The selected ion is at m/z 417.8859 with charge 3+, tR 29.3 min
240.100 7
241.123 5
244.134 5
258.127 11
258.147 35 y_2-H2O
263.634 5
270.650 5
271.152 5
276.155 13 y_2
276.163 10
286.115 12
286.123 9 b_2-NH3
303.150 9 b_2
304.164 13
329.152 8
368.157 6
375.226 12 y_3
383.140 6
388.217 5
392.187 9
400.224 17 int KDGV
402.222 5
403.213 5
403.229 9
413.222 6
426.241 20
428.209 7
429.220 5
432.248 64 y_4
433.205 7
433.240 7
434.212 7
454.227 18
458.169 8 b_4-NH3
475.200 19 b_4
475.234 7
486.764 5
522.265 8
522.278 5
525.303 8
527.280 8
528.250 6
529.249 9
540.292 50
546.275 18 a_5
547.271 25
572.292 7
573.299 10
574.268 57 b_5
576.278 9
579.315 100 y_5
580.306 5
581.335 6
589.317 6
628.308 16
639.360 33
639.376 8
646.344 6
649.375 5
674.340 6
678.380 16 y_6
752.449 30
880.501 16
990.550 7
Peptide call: C[Propionamide]KDGVVFGVEK (99%)
Formula: C55H90N14O17S
Mass error: +2.4 ppm
Intensity explained: 43%
Backbone bonds with an ion: 7 of 10
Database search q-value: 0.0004
Organism: Homo sapiens
Observed mass: 1250.636 Da
Residues the ladder does not order: C1-K2, D3-G4, E10-K11

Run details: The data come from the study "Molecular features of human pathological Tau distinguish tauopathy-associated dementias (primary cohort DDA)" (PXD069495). The sample is from Homo sapiens. Sample conditions: material: cerebral cortex; clinical group: Alzheimer disease; extract: sarkosyl-insoluble fraction. The protease used was trypsin. Recorded on timsTOF Pro.